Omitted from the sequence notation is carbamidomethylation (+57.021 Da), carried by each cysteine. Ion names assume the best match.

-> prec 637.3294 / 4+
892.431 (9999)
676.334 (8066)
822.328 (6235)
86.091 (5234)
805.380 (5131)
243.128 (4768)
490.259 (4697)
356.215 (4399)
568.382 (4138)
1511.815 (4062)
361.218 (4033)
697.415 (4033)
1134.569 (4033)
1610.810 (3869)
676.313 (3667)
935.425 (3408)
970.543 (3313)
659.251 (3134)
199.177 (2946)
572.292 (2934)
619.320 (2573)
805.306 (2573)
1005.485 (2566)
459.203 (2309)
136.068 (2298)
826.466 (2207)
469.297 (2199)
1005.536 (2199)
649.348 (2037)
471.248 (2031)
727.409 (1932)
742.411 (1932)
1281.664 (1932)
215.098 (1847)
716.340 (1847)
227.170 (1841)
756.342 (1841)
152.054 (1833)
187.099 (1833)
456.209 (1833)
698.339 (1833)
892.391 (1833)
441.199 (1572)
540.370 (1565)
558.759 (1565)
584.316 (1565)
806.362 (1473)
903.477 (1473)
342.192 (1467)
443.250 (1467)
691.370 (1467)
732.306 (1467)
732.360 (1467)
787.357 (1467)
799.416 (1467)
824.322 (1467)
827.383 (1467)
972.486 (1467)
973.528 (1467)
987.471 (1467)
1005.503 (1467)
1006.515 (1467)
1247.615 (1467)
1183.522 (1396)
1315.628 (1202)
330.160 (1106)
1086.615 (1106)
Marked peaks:
mz,ion
361.218,y3 +SVR
490.259,y4 +E
676.334,y6 +GE
805.380,y7 +E
892.391,y8 +S
1005.485,y9 +I
1247.615,y11 +LE
732.360,y13(2+) +SE
356.215,b3 +LIE
469.297,b4 +L
697.415,b6 +VE
826.466,b7 +E
330.160,y6-NH3(2+)
787.357,y7-H2O
987.471,y9-H2O
558.759,y10-H2O(2+)
1281.664,b12-H2O
199.177,a2
443.250,internal ISEL
471.248,internal ELVE
Matches:
* LIELVEESGISELEISEGEESVR, almost certain, 99%
PTMs: none | Elemental formula: C108H180N26O44 | Calculated monoisotopic mass: 2545.2647 Da

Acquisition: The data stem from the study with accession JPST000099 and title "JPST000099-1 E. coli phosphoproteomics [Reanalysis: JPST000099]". In terms of species, the sample is from Escherichia coli. Experimental condition: extract: phosphopeptide enrichment. enzyme=trypsin. Data were collected on TripleTOF 5600.